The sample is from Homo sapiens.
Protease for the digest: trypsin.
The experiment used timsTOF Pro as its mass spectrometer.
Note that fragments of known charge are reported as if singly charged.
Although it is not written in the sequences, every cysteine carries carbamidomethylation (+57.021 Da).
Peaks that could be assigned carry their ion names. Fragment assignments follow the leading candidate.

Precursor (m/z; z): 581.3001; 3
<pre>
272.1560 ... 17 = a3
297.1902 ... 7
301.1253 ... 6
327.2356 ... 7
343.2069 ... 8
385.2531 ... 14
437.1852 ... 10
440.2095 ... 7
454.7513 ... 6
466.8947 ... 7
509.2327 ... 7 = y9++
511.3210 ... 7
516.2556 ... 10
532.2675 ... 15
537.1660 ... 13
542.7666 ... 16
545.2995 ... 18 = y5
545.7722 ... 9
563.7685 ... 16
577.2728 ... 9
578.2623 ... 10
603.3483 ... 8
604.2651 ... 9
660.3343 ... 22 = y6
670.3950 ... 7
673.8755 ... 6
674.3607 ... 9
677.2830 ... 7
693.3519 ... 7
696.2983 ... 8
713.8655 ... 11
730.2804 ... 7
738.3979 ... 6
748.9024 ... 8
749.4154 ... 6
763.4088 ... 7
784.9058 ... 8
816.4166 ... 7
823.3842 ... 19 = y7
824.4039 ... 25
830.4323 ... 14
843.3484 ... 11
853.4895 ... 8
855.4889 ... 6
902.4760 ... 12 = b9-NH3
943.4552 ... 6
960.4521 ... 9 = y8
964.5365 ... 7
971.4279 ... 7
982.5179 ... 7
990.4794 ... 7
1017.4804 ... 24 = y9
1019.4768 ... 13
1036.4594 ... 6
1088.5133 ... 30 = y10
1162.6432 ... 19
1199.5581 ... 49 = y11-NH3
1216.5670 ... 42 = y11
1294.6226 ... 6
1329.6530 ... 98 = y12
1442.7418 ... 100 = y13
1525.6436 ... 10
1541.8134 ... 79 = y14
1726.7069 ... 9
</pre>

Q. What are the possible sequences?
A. AEVLLQAGHYDADAIR
Reliability: 99%

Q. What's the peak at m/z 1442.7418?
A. You are looking at y13 at m/z 1442.7418, which corresponds to the last 13 residues (LLQAGHYDADAIR), charge 1+.

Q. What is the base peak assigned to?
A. It is y13 at m/z 1442.7418: the last 13 residues (LLQAGHYDADAIR), charge 1+.

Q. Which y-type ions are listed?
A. y5, y6, y7, y8, y9, y10, y11, y12, y13 and y14.

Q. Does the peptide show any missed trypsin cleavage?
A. Zero.